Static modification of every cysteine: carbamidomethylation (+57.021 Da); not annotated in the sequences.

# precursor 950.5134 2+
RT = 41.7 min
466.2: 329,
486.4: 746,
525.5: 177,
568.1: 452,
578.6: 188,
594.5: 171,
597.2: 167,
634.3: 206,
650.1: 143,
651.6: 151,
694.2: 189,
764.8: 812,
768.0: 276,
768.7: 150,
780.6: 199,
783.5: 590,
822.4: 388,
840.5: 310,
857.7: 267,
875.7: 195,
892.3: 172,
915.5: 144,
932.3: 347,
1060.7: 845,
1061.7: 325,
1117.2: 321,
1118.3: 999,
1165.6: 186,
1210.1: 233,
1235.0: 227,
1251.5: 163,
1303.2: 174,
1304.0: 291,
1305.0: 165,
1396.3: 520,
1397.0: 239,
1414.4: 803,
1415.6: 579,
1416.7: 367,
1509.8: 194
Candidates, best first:
* GIITVLDAGPAQDYPLEK (confidence 0.99)
Molecular formula: C86H138N20O28
Monoisotopic mass: 1898.9989 Da
Mass error: +7.0 ppm
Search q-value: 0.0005
Explained peaks:
ion	m/z
y9	1060.7
y4	486.4
b8	783.5
y9 13C	1061.7
b9	840.5
y7	892.3
b13	1251.5

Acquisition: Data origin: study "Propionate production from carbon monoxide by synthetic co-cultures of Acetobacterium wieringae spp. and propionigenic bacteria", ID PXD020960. Species listed for the study: Acetobacterium wieringae and Anaerotignum neopropionicum DSM 3847. Experimental condition: strain: Acetobacterium wieringae strain JM + Anaerotignum neopropionicum DSM 3847; material: cell pellet; treatment: carbon monoxide with 20 mM acetate; medium: basal medium with 1 mM formate, 0.1 g/L yeast extract, 20 mM acetate, CO/N2/CO2 (50:30:20) headspace; time: day 15; extract: SDS lysate, in-gel trypsin digest; fraction: gel slice 3. Digestion: trypsin. Recorded with CID fragmentation (instrument: LTQ Orbitrap). Fragment tolerance: 0.5 m/z.